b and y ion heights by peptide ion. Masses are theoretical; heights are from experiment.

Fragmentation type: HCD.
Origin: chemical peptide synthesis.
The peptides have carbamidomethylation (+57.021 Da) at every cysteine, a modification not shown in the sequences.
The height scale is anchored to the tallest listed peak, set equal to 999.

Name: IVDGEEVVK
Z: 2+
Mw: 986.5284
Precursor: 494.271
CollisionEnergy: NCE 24
peaks:
  147.113: 20  # y1
  213.160: 300  # b2
  246.181: 10  # y2
  328.187: 30  # b3
  437.729: 20  # y8(2+)
  474.292: 10  # y4
  660.356: 90  # y6
  775.383: 999  # y7
  874.452: 220  # y8

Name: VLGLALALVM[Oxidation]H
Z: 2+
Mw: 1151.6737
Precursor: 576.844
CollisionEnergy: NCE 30
peaks:
  156.077: 250  # y1
  213.160: 779  # b2
  270.181: 999  # b3
  303.112: 599  # y2
  383.265: 110  # b4
  402.181: 320  # y3
  454.302: 170  # b5
  515.265: 410  # y4
  567.386: 100  # b6
  586.302: 749  # y5
  638.424: 210  # b7
  699.386: 649  # y6
  770.423: 939  # y7
  883.507: 90  # y8
  940.528: 989  # y9
  1053.613: 90  # y10

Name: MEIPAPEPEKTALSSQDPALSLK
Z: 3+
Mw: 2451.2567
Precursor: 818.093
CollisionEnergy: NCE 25
peaks:
  261.090: 421  # b2
  374.174: 158  # b3
  542.264: 35  # b5
  628.403: 88  # y6
  704.363: 18  # b13(2+)
  743.430: 35  # y7
  842.959: 70  # y16(2+)
  871.488: 53  # y8
  956.007: 280  # y18(2+)
  958.520: 53  # y9
  991.526: 53  # y19(2+)
  1040.052: 999  # y20(2+)
  1045.552: 88  # y10
  1096.594: 53  # y21(2+)
  1158.636: 35  # y11

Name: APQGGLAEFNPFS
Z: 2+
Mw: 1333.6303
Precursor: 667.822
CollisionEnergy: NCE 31
peaks:
  106.050: 20  # y1
  169.097: 60  # b2
  253.118: 110  # y2
  297.156: 30  # b3
  350.171: 629  # y3
  354.177: 30  # b4
  411.199: 30  # b5
  464.214: 50  # y4
  524.283: 180  # b6
  595.320: 180  # b7
  724.362: 420  # b8
  871.431: 300  # b9
  985.474: 999  # b10

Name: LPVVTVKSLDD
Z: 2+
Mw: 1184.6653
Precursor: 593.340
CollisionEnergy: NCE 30
peaks:
  134.045: 50  # y1
  211.144: 500  # b2
  249.072: 100  # y2
  310.213: 280  # b3
  409.281: 120  # b4
  412.766: 30  # b8(2+)
  449.188: 30  # y4
  510.329: 40  # b5
  526.821: 80  # b10(2+)
  536.798: 999  # y10(2+)
  577.283: 220  # y5
  676.351: 160  # y6
  737.492: 20  # b7
  777.399: 490  # y7
  824.524: 30  # b8
  876.467: 649  # y8
  975.536: 300  # y9
  1072.589: 100  # y10

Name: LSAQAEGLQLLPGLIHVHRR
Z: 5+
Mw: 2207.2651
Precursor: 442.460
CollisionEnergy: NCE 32
peaks:
  175.119: 150  # y1
  201.123: 80  # b2
  352.707: 50  # y5(2+)
  362.221: 230  # y9(3+)
  400.219: 40  # b4
  409.249: 60  # y6(2+)
  465.791: 50  # y7(2+)
  468.279: 20  # y3
  471.256: 40  # b5
  494.302: 250  # y8(2+)
  542.828: 999  # y9(2+)
  567.347: 10  # y4
  599.370: 110  # y10(2+)
  655.912: 70  # y11(2+)
  657.320: 80  # b7
  704.406: 20  # y5
  719.941: 30  # y12(2+)
  770.404: 30  # b8
  898.463: 20  # b9

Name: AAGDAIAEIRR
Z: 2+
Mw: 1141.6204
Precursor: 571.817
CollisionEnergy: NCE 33
peaks:
  143.081: 160  # b2
  175.119: 589  # y1
  200.103: 60  # b3
  315.130: 220  # b4
  322.696: 30  # y5(2+)
  331.220: 30  # y2
  379.238: 50  # y6(2+)
  386.167: 210  # b5
  414.756: 999  # y7(2+)
  444.304: 130  # y3
  472.270: 70  # y8(2+)
  499.251: 60  # b6
  500.780: 210  # y9(2+)
  536.299: 160  # y10(2+)
  570.288: 20  # b7
  573.347: 80  # y4
  644.384: 240  # y5
  699.331: 40  # b8
  757.468: 80  # y6
  828.505: 50  # y7
  943.532: 20  # y8
  968.516: 130  # b10
  1000.553: 40  # y9

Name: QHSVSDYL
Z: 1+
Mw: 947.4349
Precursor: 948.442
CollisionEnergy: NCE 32
peaks:
  266.125: 999  # b2
  295.165: 159  # y2
  353.157: 386  # b3
  654.284: 159  # b6
  817.348: 182  # b7
  820.384: 182  # y7

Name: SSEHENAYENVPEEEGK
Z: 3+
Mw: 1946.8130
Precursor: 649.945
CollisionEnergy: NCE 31
peaks:
  147.113: 10  # y1
  204.134: 60  # y2
  333.177: 60  # y3
  344.661: 220  # y6(2+)
  378.151: 20  # b7(2+)
  441.173: 30  # b4
  459.683: 20  # b8(2+)
  462.219: 100  # y4
  524.204: 40  # b9(2+)
  570.215: 60  # b5
  581.226: 40  # b10(2+)
  591.262: 80  # y5
  630.760: 50  # b11(2+)
  684.258: 90  # b6
  688.315: 999  # y6
  755.295: 350  # b7
  787.383: 60  # y7
  901.426: 60  # y8
  918.359: 160  # b8
  1030.469: 30  # y9
  1047.401: 130  # b9
  1161.444: 180  # b10
  1260.513: 20  # b11

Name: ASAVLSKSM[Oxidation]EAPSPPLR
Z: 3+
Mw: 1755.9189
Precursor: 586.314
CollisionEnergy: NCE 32
peaks:
  159.076: 90  # b2
  175.119: 40  # y1
  230.114: 80  # b3
  241.658: 70  # y4(2+)
  329.182: 110  # b4
  333.700: 190  # y6(2+)
  385.256: 10  # y3
  442.266: 30  # b5
  482.309: 230  # y4
  510.755: 20  # b10(2+)
  569.341: 90  # y5
  614.821: 80  # y11(2+)
  658.337: 240  # y12(2+)
  666.393: 999  # y6
  714.879: 390  # y13(2+)
  735.369: 30  # b15(2+)
  737.430: 80  # y7
  764.414: 140  # y14(2+)
  799.932: 110  # y15(2+)
  866.473: 60  # y8
  1013.508: 10  # y9
  1020.503: 40  # b10
  1100.541: 70  # y10

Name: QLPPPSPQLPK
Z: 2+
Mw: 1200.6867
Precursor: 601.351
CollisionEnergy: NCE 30
peaks:
  147.113: 30  # y1
  242.150: 80  # b2
  244.166: 80  # y2
  339.203: 40  # b3
  383.727: 60  # y7(2+)
  432.253: 360  # y8(2+)
  480.779: 999  # y9(2+)
  582.361: 40  # y5
  620.340: 20  # b6
  669.393: 10  # y6
  717.393: 70  # b7
  766.446: 160  # y7
  863.499: 180  # y8
  960.551: 420  # y9

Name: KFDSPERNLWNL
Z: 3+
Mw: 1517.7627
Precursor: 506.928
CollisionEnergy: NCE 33
peaks:
  132.102: 759  # y1
  246.145: 220  # y2
  276.171: 80  # b2
  391.198: 130  # b3
  430.717: 60  # b7(2+)
  432.224: 20  # y3
  478.230: 100  # b4
  487.738: 440  # b8(2+)
  521.277: 60  # y8(2+)
  544.280: 999  # b9(2+)
  575.282: 20  # b5
  637.320: 280  # b10(2+)
  694.341: 280  # b11(2+)
  695.841: 20  # y11(2+)
  704.325: 20  # b6
  974.469: 30  # b8
  1087.553: 50  # b9
  1273.632: 10  # b10